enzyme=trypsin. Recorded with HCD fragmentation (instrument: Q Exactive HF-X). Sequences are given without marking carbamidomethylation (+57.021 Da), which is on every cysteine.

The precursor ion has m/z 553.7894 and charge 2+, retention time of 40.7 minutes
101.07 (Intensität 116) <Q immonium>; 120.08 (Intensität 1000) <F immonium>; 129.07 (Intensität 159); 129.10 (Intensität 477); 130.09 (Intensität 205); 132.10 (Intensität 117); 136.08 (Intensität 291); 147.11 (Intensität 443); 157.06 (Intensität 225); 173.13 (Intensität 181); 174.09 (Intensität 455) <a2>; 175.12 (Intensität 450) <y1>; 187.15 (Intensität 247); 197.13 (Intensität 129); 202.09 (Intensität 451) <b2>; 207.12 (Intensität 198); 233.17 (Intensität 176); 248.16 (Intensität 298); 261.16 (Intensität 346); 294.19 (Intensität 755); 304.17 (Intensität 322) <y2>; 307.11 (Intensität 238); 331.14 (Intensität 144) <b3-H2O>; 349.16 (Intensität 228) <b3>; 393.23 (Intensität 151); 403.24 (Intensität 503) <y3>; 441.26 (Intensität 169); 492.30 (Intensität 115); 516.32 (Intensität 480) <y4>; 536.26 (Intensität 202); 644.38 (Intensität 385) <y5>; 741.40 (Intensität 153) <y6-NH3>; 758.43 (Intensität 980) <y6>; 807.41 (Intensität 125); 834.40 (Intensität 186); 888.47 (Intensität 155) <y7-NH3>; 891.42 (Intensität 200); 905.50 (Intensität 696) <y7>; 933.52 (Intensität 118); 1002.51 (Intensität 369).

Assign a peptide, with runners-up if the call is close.
NSFNQLVER [high, 99%]

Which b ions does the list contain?
b2 and b3.